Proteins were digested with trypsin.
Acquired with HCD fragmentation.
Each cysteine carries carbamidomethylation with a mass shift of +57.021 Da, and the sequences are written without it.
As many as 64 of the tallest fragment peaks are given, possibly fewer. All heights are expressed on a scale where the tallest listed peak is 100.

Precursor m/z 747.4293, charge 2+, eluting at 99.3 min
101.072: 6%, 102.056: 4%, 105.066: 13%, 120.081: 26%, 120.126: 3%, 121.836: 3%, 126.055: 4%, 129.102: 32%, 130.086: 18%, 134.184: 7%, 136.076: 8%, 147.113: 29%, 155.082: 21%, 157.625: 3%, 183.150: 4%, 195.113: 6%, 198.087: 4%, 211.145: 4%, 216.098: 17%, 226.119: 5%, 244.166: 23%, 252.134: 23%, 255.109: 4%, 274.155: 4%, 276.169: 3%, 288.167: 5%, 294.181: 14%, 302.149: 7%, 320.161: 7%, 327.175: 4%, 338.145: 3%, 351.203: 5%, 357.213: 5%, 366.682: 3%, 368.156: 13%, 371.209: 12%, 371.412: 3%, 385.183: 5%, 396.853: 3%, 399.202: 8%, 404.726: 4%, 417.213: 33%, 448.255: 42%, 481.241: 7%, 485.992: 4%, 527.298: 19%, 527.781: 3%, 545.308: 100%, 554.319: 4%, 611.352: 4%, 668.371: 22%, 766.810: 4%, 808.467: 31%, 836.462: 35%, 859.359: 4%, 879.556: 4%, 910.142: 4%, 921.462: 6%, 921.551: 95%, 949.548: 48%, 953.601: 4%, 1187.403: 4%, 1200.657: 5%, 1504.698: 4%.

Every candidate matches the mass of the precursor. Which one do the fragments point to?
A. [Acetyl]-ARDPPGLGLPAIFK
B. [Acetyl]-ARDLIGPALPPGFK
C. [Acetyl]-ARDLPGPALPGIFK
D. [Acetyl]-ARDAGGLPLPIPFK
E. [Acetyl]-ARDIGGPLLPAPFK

Answer B: [Acetyl]-ARDLIGPALPPGFK.

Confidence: almost certain, 99%
What each peak is: imm(F) (120.081) | y1-H2O (129.102) | y1-NH3 (130.086) | y1 (147.113) | internal GP (155.082) | internal LP-CO (183.150) | internal PP (195.113) | internal LP (211.145) | internal GPA (226.119) | internal PPG (252.134) | y2-H2O (276.169) | y2 (294.181) | internal PGF (302.149) | y3 (351.203) | b3-NH3 (368.156) | b3 (385.183) | internal PPGF (399.202) | y4 (448.255) | b4-NH3 (481.241) | y5 (545.308) | b5 (611.352) | b6 (668.371) | a8 (808.467) | b8 (836.462) | a9 (921.551) | b9 (949.548)